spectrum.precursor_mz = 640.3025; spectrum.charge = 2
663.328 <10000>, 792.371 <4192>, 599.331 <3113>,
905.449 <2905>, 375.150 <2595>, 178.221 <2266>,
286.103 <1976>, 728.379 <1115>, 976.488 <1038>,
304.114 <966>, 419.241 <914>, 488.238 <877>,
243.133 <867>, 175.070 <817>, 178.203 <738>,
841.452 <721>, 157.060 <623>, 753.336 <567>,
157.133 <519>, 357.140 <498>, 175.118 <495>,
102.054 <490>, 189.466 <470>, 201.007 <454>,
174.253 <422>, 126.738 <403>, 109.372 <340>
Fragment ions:
  175.118 y1
  419.241 y3
  663.328 y5
  792.371 y6
  905.449 y7
  976.488 y8
  175.070 b2
  304.114 b3
  375.150 b4
  488.238 b5
  599.331 y5-CH4SO
  728.379 y6-CH4SO
  841.452 y7-CH4SO
  157.060 b2-H2O
  286.103 b3-H2O
  357.140 b4-H2O
  243.133 internal-LE
  102.054 imm E
Best match: SSEALEPM(ox)PFR (0.99)
Modifications: oxidation on M8
Precursor error: -0.8 ppm
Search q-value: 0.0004

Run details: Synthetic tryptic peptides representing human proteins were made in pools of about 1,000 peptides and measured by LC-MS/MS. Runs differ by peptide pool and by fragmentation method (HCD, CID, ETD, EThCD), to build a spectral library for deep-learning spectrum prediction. Instrument and fragmentation method: Orbitrap Fusion ETD, HCD. The peptides are synthetic standards.